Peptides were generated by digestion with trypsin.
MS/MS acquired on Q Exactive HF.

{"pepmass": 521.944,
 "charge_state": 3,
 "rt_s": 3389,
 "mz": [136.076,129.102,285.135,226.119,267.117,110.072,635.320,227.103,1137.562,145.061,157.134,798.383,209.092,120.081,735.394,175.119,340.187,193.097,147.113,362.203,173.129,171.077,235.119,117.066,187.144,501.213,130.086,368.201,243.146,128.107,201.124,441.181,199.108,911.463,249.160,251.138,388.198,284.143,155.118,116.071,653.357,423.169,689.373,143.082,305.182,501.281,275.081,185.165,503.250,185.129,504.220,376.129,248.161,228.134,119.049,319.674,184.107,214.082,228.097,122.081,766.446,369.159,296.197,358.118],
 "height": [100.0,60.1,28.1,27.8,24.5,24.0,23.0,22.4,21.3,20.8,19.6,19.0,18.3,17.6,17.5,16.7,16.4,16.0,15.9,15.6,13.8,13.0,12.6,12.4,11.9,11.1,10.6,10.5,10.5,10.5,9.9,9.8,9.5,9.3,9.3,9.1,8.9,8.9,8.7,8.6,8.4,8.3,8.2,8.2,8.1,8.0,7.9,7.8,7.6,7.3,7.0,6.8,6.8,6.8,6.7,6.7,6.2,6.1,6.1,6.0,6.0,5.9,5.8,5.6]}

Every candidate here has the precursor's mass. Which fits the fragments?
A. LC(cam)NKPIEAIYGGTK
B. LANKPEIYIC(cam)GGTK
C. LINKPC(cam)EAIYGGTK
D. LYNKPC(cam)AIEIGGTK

Answer: B
Ion types: b and y; matched: 5 for A, 11 for B, 5 for C and 4 for D.

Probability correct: 0.99
Ions assigned:
mz,ion
147.113,y1
248.161,y2
305.182,y3
362.203,y4
635.320,y6
798.383,y7
911.463,y8
1137.562,y10
185.129,b2
653.357,b6
766.446,b7
129.102,y1-H2O
130.086,y1-NH3
116.071,y2-NH3 2+
504.220,y5-H2O
157.134,a2
275.081,int(C(cam)GG)
340.187,int(PEI)
376.129,int(C(cam)GGT)
503.250,int(PEIY)
136.076,imm. Y